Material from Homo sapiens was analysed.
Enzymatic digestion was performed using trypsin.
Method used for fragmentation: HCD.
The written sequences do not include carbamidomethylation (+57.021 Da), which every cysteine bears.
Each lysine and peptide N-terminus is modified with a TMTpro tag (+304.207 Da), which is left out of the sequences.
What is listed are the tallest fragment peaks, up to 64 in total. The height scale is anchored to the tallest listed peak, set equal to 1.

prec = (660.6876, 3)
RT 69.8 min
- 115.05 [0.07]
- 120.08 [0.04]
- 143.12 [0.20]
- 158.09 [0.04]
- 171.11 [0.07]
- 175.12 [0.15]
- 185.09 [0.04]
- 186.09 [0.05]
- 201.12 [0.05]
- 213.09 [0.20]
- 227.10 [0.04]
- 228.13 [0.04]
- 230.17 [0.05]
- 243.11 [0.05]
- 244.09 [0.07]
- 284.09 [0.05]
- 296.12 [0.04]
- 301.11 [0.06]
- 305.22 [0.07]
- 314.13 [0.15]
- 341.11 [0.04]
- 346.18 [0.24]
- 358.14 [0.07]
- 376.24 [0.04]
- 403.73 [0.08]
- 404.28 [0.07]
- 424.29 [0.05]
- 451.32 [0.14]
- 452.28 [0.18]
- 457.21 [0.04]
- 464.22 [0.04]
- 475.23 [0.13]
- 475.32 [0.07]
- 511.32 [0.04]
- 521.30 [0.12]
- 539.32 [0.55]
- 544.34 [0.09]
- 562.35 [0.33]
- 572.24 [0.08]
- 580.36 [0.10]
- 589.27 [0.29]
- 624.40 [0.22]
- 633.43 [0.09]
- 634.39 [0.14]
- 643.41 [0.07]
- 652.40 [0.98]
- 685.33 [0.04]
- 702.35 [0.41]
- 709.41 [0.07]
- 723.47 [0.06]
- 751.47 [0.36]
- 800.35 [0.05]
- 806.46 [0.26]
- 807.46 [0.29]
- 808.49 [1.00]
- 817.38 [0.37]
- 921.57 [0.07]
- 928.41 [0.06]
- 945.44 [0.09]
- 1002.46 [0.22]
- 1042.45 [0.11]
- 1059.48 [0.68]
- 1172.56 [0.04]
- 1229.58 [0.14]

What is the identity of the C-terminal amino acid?
Arginine, i.e. R.

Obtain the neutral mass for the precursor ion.
1979.041 Da, calculated as (m/z − 1.00728) × 3.

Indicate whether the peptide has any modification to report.
No, none to report.

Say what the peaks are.
175.12  y1 +R
346.18  y3 +GN
475.23  y4 +E
589.27  y5 +N
702.35  y6 +L
817.38  y7 +D
945.44  y8 +Q
1002.46  y9 +G
1059.48  y10 +G
1172.56  y11 +I
1229.58  y12 +G
452.28  b1 +F
539.32  b2 +S
652.40  b3 +L
751.47  b4 +V
808.49  b5 +G
921.57  b6 +I
158.09  y1-NH3
457.21  y4-H2O
572.24  y5-NH3
685.33  y6-NH3
800.35  y7-NH3
928.41  y8-NH3
464.22  y8-H2O++
1042.45  y10-NH3
521.30  b2-H2O
634.39  b3-H2O
424.29  a1
511.32  a2
624.40  a3
723.47  a4
115.05  internal GG
143.12  internal GI-CO
171.11  internal GI
186.09  internal GQ
201.12  internal SL
228.13  internal LN
243.11  internal GGQ
244.09  internal QD
301.11  internal GQD
358.14  internal GGQD
120.08  immonium F
305.22  intact tag

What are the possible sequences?
FSLVGIGGQDLNEGNR (confidence 0.99)

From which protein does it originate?
Plastin-2 (LCP1, P13796), residues 473 to 488.

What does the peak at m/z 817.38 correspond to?
m/z 817.38: y7, the last 7 residues (DLNEGNR), charge 1+.

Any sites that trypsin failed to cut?
Zero missed sites.

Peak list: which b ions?
b1, b2, b3, b4, b5 and b6.